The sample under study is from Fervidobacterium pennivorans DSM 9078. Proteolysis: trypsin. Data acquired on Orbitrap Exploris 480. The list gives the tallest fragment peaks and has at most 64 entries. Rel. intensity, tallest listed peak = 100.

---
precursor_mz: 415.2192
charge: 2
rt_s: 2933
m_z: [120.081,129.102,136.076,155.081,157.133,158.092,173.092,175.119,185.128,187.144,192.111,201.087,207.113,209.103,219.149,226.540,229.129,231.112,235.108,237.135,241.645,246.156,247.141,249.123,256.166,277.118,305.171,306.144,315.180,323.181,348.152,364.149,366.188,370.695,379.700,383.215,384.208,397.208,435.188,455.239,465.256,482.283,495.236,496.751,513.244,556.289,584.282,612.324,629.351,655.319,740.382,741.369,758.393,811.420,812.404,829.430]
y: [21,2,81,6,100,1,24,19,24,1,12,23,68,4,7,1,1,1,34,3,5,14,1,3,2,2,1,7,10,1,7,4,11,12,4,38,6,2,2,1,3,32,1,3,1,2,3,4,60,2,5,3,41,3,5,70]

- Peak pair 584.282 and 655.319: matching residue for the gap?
  Observed 71.037, residue mass 71.037, matched to alanine (A).

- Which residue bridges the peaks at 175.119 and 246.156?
  The spacing comes out at 71.037. That corresponds to alanine (A), residue mass 71.037.

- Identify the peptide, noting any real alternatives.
  AEFVHAR
Reliability: very high, 99%

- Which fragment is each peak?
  {"175.119": "y1", "246.156": "y2", "383.215": "y3", "482.283": "y4", "241.645": "y4^2", "629.351": "y5", "315.180": "y5^2", "758.393": "y6", "379.700": "y6^2", "201.087": "b2", "348.152": "b3", "584.282": "b5", "655.319": "b6", "158.092": "y1-NH3", "229.129": "y2-NH3", "366.188": "y3-NH3", "465.256": "y4-NH3", "612.324": "y5-NH3", "740.382": "y6-H2O", "741.369": "y6-NH3", "370.695": "y6-H2O^2", "173.092": "a2", "556.289": "a5", "829.430": "precursor", "209.103": "int HA", "237.135": "int VH", "249.123": "int EF-CO", "277.118": "int EF", "455.239": "int FVHA", "513.244": "int EFVH", "120.081": "immonium F"}

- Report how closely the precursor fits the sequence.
  From the calculated m/z, 415.2194, an error of -0.5 ppm follows.

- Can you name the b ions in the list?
  b2, b3, b5 and b6.